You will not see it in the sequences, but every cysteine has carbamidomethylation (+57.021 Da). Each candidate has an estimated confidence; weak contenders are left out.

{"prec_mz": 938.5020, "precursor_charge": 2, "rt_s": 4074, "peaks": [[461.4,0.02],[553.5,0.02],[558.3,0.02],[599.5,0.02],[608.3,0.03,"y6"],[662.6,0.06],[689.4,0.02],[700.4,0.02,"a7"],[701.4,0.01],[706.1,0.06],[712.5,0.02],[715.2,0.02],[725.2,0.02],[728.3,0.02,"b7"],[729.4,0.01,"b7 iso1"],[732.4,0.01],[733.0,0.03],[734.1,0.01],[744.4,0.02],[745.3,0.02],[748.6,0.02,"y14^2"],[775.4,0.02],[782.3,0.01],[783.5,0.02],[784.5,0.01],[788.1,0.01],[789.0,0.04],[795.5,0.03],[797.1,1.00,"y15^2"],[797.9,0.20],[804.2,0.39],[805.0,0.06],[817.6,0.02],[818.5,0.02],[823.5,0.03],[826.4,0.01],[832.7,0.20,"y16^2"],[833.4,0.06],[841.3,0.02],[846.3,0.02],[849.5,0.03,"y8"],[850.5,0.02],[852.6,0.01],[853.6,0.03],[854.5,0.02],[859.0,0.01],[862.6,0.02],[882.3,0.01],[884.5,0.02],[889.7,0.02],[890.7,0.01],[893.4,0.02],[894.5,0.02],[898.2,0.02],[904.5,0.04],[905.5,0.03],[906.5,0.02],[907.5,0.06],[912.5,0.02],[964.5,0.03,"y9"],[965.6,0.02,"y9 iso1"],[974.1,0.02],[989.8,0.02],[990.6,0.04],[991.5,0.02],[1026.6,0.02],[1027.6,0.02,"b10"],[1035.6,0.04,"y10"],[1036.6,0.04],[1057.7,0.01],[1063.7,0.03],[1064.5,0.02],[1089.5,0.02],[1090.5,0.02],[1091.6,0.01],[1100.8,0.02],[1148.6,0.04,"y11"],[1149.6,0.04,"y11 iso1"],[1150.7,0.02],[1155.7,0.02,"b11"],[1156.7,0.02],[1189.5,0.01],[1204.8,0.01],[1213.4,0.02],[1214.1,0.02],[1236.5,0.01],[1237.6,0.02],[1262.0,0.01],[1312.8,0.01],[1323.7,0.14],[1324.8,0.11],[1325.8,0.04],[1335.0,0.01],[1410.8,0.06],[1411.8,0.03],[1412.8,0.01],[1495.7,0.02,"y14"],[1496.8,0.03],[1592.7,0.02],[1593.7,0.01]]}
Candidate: LVAPPSYIADQLFASAGR
Match probability: 0.99
Alternatives: none found
Mods: none | Theoretical neutral mass: 1874.9890 Da | Precursor mass error: +0.2 ppm | Intensity explained: 37% | Cleavages seen: 9 of 17 | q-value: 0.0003

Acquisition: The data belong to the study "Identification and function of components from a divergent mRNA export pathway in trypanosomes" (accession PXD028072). Sample organism: Trypanosoma cruzi Dm28c. The sample: strain: Dm28c; genotype: wild type. Digest: trypsin. Data were collected on LTQ Orbitrap XL ETD. Expect fragment mass errors of up to 0.5 m/z.